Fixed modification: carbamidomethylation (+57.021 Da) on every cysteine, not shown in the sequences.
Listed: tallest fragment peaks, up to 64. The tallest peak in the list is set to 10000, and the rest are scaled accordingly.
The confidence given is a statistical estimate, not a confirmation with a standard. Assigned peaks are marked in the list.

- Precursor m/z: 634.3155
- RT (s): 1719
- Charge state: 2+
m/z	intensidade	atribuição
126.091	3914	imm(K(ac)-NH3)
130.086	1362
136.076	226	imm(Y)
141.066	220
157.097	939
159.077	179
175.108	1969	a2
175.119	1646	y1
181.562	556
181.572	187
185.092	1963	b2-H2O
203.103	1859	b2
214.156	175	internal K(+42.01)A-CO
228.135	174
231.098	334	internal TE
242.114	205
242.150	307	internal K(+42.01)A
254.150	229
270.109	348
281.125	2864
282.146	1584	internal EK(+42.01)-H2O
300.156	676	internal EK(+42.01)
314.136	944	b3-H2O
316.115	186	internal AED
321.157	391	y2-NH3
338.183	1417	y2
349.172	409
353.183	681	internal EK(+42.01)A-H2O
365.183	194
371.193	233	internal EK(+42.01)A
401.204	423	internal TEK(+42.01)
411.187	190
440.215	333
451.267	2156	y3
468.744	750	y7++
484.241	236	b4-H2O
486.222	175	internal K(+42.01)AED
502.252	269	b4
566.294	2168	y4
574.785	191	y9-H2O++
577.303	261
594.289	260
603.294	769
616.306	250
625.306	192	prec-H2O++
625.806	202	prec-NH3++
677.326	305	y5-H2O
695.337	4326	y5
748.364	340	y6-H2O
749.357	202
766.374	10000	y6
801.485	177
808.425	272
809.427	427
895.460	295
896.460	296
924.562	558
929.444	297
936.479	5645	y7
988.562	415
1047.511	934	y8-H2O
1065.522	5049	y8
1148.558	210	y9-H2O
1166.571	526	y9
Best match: TTEK(+42.01)AEDIYR (confidence 0.99)
Mods: acetylation on K4
Calculated mass: 1266.6092 Da
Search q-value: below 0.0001
Source protein: RNA cytidine acetyltransferase (KRE33, P53914)
Protein positions: 1030-1039
Species: Saccharomyces cerevisiae

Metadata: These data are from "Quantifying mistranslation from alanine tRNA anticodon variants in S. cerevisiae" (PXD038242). Sampled organism(s): Saccharomyces cerevisiae. Protease for the digest: trypsin. Instrument and fragmentation method: Orbitrap Eclipse, HCD.